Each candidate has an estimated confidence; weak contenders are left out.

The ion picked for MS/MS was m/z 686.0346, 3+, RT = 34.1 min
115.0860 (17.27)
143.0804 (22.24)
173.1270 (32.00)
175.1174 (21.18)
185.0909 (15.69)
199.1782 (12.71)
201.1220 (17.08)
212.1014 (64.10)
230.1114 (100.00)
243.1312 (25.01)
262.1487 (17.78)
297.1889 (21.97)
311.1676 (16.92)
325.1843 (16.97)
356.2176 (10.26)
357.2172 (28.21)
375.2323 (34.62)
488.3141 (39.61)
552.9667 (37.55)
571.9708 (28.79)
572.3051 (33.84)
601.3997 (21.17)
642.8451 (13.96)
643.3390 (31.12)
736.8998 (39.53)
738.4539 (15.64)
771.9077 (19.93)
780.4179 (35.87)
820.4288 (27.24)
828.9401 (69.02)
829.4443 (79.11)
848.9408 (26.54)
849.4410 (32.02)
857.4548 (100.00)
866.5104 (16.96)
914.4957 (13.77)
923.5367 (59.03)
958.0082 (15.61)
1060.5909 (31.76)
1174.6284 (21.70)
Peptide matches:
* AASLGPSGLQNHGQHLILSR	firm
Modified residues: none
Elemental formula: C88H146N30O27
Calculated monoisotopic mass: 2055.0974 Da
Bond coverage: 16 of 19
Protein match: Ligand-dependent corepressor (LCOR, Q96JN0)
Position in protein: 172-191
Observed mass: 2055.082 Da
Explained peaks:
115.0860 (17.27) <a2>
143.0804 (22.24) <b2>
173.1270 (32.00) <internal SL-CO>
175.1174 (21.18) <y1>
185.0909 (15.69) <internal PS>
199.1782 (12.71) <?>
201.1220 (17.08) <internal SL>
212.1014 (64.10) <b3-H2O>
230.1114 (100.00) <b3>
243.1312 (25.01) <?>
262.1487 (17.78) <y2>
297.1889 (21.97) <?>
311.1676 (16.92) <?>
325.1843 (16.97) <b4-H2O>
356.2176 (10.26) <?>
357.2172 (28.21) <y3-H2O>
375.2323 (34.62) <y3>
488.3141 (39.61) <y4>
552.9667 (37.55) <?>
571.9708 (28.79) <?>
572.3051 (33.84) <?>
601.3997 (21.17) <y5>
642.8451 (13.96) <y11-H2O²⁺>
643.3390 (31.12) <y11-NH3²⁺>
736.8998 (39.53) <y13²⁺>
738.4539 (15.64) <y6>
771.9077 (19.93) <y14-NH3²⁺>
780.4179 (35.87) <y14²⁺>
820.4288 (27.24) <y15-NH3²⁺>
828.9401 (69.02) <y15²⁺>
829.4443 (79.11) <y15²⁺ 13C>
848.9408 (26.54) <y16-NH3²⁺>
849.4410 (32.02) <y16-NH3²⁺ 13C>
857.4548 (100.00) <y16²⁺>
866.5104 (16.96) <y7>
914.4957 (13.77) <?>
923.5367 (59.03) <y8>
958.0082 (15.61) <?>
1060.5909 (31.76) <y9>
1174.6284 (21.70) <y10>

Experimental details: Organism: Homo sapiens. The method of fragmentation was HCD.